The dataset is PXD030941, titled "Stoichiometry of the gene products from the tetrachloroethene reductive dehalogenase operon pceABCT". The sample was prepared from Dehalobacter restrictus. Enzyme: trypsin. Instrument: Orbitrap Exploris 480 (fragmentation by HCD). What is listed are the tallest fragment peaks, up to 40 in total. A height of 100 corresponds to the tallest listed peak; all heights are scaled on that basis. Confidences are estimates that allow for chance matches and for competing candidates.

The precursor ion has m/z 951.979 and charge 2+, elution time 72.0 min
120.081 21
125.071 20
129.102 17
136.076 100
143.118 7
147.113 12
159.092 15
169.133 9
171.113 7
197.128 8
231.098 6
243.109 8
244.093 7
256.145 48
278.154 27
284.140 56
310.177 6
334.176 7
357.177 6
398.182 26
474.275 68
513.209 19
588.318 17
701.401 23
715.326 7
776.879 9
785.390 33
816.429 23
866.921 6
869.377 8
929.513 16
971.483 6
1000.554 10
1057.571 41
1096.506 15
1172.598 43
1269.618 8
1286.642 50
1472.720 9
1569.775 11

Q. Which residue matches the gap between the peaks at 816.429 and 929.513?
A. Gap 113.084: leucine or isoleucine (L/I), residue mass 113.084.

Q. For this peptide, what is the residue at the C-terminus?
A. K, that is, lysine.

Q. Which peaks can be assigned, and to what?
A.
m/z 147.11: y1
m/z 278.15: y2
m/z 474.28: y4
m/z 588.32: y5
m/z 701.40: y6
m/z 816.43: y7
m/z 929.51: y8
m/z 1000.55: y9
m/z 1057.57: y10
m/z 1172.60: y11
m/z 1286.64: y12
m/z 1472.72: y13
m/z 1569.78: y14
m/z 785.39: y14²⁺
m/z 866.92: y15²⁺
m/z 171.11: b2
m/z 334.18: b3
m/z 129.10: y1-H2O
m/z 1269.62: y12-NH3
m/z 776.88: y14-NH3²⁺
m/z 143.12: a2
m/z 169.13: internal PV-CO
m/z 197.13: internal PV
m/z 244.09: internal N[Deamidated]GA
m/z 256.15: internal PW-CO
m/z 284.14: internal PW
m/z 357.18: internal N[Deamidated]GAI
m/z 398.18: internal PWN
m/z 513.21: internal PWNN[Deamidated]
m/z 136.08: Imm-Y
m/z 159.09: Imm-W

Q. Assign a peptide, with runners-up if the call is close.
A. GLYPWNN[Deamidated]GAIDLNPVMK, probability 0.99

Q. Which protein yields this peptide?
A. Chromosome segregation protein ParM (GQ588_07230, A0A857DGK6), residues 273 to 289.

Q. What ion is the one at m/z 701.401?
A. m/z 701.401 = y6; the last 6 residues (LNPVMK), charge 1+.

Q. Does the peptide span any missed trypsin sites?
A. None present.